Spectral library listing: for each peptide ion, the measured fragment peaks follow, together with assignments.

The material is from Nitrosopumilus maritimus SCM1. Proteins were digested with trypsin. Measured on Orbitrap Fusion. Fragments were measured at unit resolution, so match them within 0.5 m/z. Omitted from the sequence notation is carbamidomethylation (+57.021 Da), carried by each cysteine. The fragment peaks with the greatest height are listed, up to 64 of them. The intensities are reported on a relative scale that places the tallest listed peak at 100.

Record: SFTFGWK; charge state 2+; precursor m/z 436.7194
x 99.1 I 2
x 110.1 I 2
x 120.1 I 24 assignment F immonium
x 121.1 I 2
x 129.1 I 8 assignment y1-H2O
x 130.1 I 6
x 136.1 I 2
x 147.1 I 10 assignment y1
x 159.1 I 13 assignment W immonium
x 160.1 I 2
x 162.1 I 6
x 173.2 I 2
x 175.1 I 3
x 176.2 I 2
x 185.2 I 2
x 199.2 I 3
x 201.1 I 2
x 203.1 I 2
x 207.2 I 100 assignment a2
x 208.1 I 9
x 216.1 I 3
x 221.1 I 7
x 223.2 I 2
x 229.1 I 1
x 235.1 I 10 assignment b2
x 244.1 I 4
x 246.2 I 2
x 249.1 I 6
x 272.1 I 2
x 288.2 I 2
x 306.2 I 7
x 316.1 I 3
x 318.2 I 2
x 333.2 I 10 assignment y2
x 334.2 I 2
x 336.1 I 2 assignment b3
x 359.3 I 2
x 384.2 I 3
x 384.7 I 2
x 390.3 I 23 assignment y3
x 391.2 I 5 assignment y3+i
x 402.3 I 2
x 414.3 I 2
x 427.7 I 3 assignment precursor-H2O^2
x 428.2 I 3
x 446.3 I 12
x 447.3 I 5
x 464.3 I 7
x 465.3 I 2
x 492.3 I 3
x 519.4 I 2
x 537.4 I 17 assignment y4
x 538.3 I 5 assignment y4+i
x 559.3 I 3
x 560.4 I 2
x 620.3 I 2 assignment y5-H2O
x 634.4 I 3
x 638.4 I 43 assignment y5
x 639.4 I 19 assignment y5+i
x 648.4 I 5
x 747.4 I 2
x 767.5 I 2
x 768.5 I 2
x 785.4 I 3 assignment y6
Match confidence: almost certain

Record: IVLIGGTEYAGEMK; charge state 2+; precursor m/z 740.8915
x 129.1 I 3 assignment y1-H2O
x 133.1 I 10
x 147.1 I 3 assignment y1
x 185.2 I 16 assignment a2
x 199.2 I 9
x 213.2 I 32 assignment b2
x 214.2 I 3
x 227.2 I 3
x 234.2 I 5
x 246.2 I 7
x 249.1 I 7
x 259.2 I 4
x 274.2 I 2
x 276.1 I 3
x 277.1 I 5
x 278.2 I 3 assignment y2
x 281.3 I 3
x 326.3 I 18 assignment b3
x 327.3 I 3
x 328.2 I 6
x 346.2 I 13
x 374.2 I 6
x 391.2 I 3
x 409.2 I 3
x 413.2 I 4
x 419.2 I 26
x 420.2 I 5
x 430.3 I 18
x 431.3 I 4
x 437.2 I 30
x 438.2 I 4
x 441.3 I 3
x 459.3 I 6
x 464.3 I 4 assignment y4
x 466.4 I 10
x 466.8 I 3
x 502.3 I 9
x 535.3 I 4 assignment y5
x 550.3 I 3
x 558.5 I 7
x 687.4 I 3
x 698.4 I 8 assignment y6
x 699.4 I 3 assignment y6+i
x 731.9 I 5 assignment precursor-H2O^2
x 732.4 I 4
x 785.5 I 4
x 834.5 I 4
x 913.6 I 4
x 928.5 I 2
x 931.6 I 100
x 932.6 I 42
x 985.5 I 8 assignment y9
x 986.5 I 3 assignment y9+i
x 1024.5 I 3 assignment y10-H2O
x 1042.5 I 45 assignment y10
x 1043.5 I 20 assignment y10+i
x 1044.7 I 8
x 1045.7 I 5
x 1124.6 I 3
x 1155.6 I 18 assignment y11
x 1156.6 I 8 assignment y11+i
x 1204.7 I 5
x 1268.7 I 13 assignment y12
x 1269.7 I 7 assignment y12+i
Match confidence: almost certain

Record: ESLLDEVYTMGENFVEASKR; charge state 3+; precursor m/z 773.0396
x 175.2 I 20 assignment y1
x 199.1 I 52 assignment b2-H2O
x 217.1 I 39 assignment b2
x 229.1 I 18
x 233.1 I 15
x 245.1 I 37
x 312.2 I 64 assignment b3-H2O
x 313.2 I 17
x 330.1 I 36 assignment b3
x 342.3 I 19
x 344.1 I 32
x 358.2 I 26
x 390.3 I 17 assignment y3
x 397.3 I 22
x 425.3 I 23 assignment b4-H2O
x 457.2 I 17 assignment y12^3
x 461.3 I 35 assignment y4
x 540.3 I 33 assignment b5-H2O or y9^2
x 568.8 I 26 assignment y10^2
x 590.4 I 45 assignment y5
x 591.3 I 15
x 634.4 I 24 assignment y11^2
x 634.9 I 29
x 635.3 I 15
x 669.4 I 24 assignment b6-H2O
x 680.4 I 16
x 684.9 I 52
x 685.4 I 40
x 685.9 I 18
x 689.5 I 42 assignment y6
x 766.4 I 79 assignment y13^2
x 766.9 I 91
x 767.4 I 43
x 779.4 I 23
x 815.9 I 39 assignment y14^2
x 816.4 I 38
x 816.9 I 22
x 836.5 I 23 assignment y7
x 872.0 I 20
x 880.4 I 36 assignment y15^2
x 880.9 I 38
x 881.4 I 25
x 929.4 I 18
x 937.9 I 87 assignment y16^2
x 938.5 I 98
x 939.0 I 78
x 939.5 I 15
x 950.5 I 39 assignment y8
x 951.5 I 24 assignment y8+i
x 994.5 I 37 assignment y17^2
x 995.0 I 52
x 995.5 I 27
x 1051.0 I 16 assignment y18^2
x 1079.6 I 19 assignment y9
x 1128.5 I 15
x 1136.6 I 100 assignment y10
x 1137.6 I 73 assignment y10+i
x 1267.6 I 65 assignment y11
x 1268.7 I 38 assignment y11+i
x 1368.7 I 46 assignment y12
x 1369.7 I 33 assignment y12+i
x 1370.6 I 21
x 1531.8 I 26 assignment y13
x 1532.7 I 20 assignment y13+i
Match confidence: almost certain